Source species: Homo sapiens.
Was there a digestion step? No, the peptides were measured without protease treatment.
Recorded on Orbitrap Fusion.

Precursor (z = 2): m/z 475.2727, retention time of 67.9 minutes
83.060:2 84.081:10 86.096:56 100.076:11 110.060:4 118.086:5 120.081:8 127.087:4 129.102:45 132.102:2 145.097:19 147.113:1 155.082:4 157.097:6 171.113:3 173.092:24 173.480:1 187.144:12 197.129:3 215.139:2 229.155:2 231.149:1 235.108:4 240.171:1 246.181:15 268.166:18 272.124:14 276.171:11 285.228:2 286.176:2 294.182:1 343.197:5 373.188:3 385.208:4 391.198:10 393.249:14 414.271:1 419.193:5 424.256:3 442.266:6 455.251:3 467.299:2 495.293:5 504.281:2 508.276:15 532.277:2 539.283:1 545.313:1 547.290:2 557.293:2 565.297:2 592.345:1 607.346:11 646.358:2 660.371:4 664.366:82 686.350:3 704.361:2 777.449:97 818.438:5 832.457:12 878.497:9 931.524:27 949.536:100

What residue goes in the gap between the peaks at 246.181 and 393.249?
The gap is 147.068, which matches phenylalanine (F), residue mass 147.068.

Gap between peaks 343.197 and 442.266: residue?
A difference of 99.069 is observed; it matches valine (V), residue mass 99.068.

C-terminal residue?
The residue is valine (V).

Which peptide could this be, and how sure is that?
* ATIGVDFKV | high, 99%

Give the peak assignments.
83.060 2 none
84.081 10 immonium K-NH3
86.096 56 immonium L/I
100.076 11 y1-H2O
110.060 4 none
118.086 5 y1
120.081 8 immonium F
127.087 4 none
129.102 45 internal GV-CO
132.102 2 none
145.097 19 a2
147.113 1 none
155.082 4 b2-H2O
157.097 6 internal GV
171.113 3 internal IG
173.092 24 b2
173.480 1 none
187.144 12 internal TI-CO
197.129 3 internal TI-H2O
215.139 2 internal TI
229.155 2 y2-NH3
231.149 1 none
235.108 4 none
240.171 1 none
246.181 15 y2
268.166 18 b3-H2O
272.124 14 internal GVD
276.171 11 internal FK
285.228 2 none
286.176 2 b3
294.182 1 none
343.197 5 b4
373.188 3 none
385.208 4 internal IGVD
391.198 10 internal DFK
393.249 14 y3
414.271 1 a5
419.193 5 internal GVDF
424.256 3 b5-H2O
442.266 6 b5
455.251 3 none
467.299 2 none
495.293 5 none
504.281 2 none
508.276 15 y4
532.277 2 none
539.283 1 b6-H2O
545.313 1 none
547.290 2 none
557.293 2 b6
565.297 2 none
592.345 1 none
607.346 11 y5
646.358 2 y6-H2O
660.371 4 none
664.366 82 y6
686.350 3 b7-H2O
704.361 2 b7
777.449 97 y7
818.438 5 none
832.457 12 b8
878.497 9 y8
931.524 27 none
949.536 100 p

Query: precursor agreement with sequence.
Against the calculated m/z of 475.2713, the error is +3.0 ppm.